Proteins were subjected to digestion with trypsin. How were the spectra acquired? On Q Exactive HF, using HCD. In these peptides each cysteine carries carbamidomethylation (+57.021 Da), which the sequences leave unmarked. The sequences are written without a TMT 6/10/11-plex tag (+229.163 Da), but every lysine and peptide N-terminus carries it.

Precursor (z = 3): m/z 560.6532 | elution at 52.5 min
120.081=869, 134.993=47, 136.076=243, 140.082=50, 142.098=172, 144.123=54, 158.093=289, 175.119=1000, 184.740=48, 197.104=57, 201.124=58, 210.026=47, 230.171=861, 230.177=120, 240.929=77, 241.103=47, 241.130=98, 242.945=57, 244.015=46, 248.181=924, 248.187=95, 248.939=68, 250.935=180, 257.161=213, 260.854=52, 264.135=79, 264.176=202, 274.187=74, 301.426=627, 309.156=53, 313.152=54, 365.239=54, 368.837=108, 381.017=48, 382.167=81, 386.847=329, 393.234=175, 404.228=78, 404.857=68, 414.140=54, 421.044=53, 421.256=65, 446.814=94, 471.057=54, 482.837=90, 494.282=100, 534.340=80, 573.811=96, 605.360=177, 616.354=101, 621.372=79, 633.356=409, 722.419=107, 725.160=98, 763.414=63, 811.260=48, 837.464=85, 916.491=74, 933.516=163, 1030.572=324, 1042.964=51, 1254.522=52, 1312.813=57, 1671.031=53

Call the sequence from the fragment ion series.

The neutral mass of the precursor (m/z 560.6532, 3+) is 1678.938 Da.

y series read C-terminus first; origin at water plus a proton (19.018):
y1 175.119: +156.101 = R
y2 274.187: +99.068 = V
y3 421.256: +147.069 = F
y4 534.340: +113.084 = L/I
y5 621.372: +87.032 = S
y6 722.419: +101.047 = T
y8 933.516: +211.097 = a gap that may be N + P (this step gives no order)
y9 1030.572: +97.056 = P
Intact peptide (MH+) less the final y ion: 649.37 = an unassigned stretch

The b ladder begins at 1.007 (a proton) and is read from the N-terminus:
b1 393.234: +392.227 = Y with the terminal +229.16
b2 494.282: +101.048 = T

Across the two ladders, b 494.282 to the complement of y 1030.572: 156.10 = R

Together the steps give YTRP(211.097 Da)TSLFVR, with each open stretch written as its mass. Any L could be I.

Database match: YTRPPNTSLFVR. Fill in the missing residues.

Gap 211.097 -> PN (211.096)
Its calculated mass is 1678.936 Da, and the precursor gives 1678.938.

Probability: 99%
Marked peaks: Imm-F = 120.081; Imm-Y = 136.076; y1-NH3 = 158.093; y1 = 175.119; internal SL = 201.124; tag ion = 230.171; y2-NH3 = 257.161; y2 = 274.187; internal PPN = 309.156; internal PNT = 313.152; a1 = 365.239; b1 = 393.234; y3-NH3 = 404.228; y3 = 421.256; b2 = 494.282; y4 = 534.340; b8++ = 573.811; y5 = 621.372; b3-NH3 = 633.356; y6 = 722.419; y8-NH3 = 916.491; y8 = 933.516; y9 = 1030.572